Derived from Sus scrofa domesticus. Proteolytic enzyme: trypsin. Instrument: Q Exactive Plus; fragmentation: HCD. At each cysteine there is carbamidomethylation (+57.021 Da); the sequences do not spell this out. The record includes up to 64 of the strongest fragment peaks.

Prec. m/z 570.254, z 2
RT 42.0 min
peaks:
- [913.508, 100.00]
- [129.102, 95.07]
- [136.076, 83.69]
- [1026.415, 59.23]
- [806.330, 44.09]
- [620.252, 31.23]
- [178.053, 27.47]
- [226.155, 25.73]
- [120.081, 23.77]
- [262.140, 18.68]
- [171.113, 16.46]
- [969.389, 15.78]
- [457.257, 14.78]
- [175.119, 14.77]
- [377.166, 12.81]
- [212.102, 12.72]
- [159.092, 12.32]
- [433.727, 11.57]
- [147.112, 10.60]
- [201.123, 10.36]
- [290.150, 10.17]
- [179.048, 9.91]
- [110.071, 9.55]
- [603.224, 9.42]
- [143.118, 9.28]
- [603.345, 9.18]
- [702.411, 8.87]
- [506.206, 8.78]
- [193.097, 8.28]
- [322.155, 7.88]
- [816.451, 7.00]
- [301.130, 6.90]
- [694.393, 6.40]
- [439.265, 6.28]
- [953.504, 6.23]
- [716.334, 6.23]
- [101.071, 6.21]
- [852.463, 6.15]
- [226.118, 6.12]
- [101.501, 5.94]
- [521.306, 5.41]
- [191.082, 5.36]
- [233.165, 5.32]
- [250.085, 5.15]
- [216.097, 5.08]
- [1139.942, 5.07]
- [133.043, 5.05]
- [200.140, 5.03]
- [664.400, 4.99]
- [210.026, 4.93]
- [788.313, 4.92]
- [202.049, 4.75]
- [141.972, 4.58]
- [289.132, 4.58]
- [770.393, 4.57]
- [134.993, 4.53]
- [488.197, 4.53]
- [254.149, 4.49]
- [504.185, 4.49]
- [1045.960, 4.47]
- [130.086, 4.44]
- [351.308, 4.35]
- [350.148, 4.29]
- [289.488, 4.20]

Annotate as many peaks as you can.
147.112,y1 +K
262.140,y2 +D
377.166,y3 +D
506.206,y4 +E
620.252,y5 +N
806.330,y6 +W
969.389,y7 +Y
1026.415,y8 +G
171.113,b2 +IG
129.102,y1-H2O
130.086,y1-NH3
488.197,y4-H2O
603.224,y5-NH3
788.313,y6-H2O
143.118,a2
136.076,imm(Y)
159.092,imm(W)

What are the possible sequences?
IGYWNEDDK (confidence 99%)

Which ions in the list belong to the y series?
y1, y2, y3, y4, y5, y6, y7 and y8.

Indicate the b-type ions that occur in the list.
b2.

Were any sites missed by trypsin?
No missed sites.

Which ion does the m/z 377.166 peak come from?
m/z 377.166 is assigned as y3, that is, the last 3 residues (DDK), charge 1+.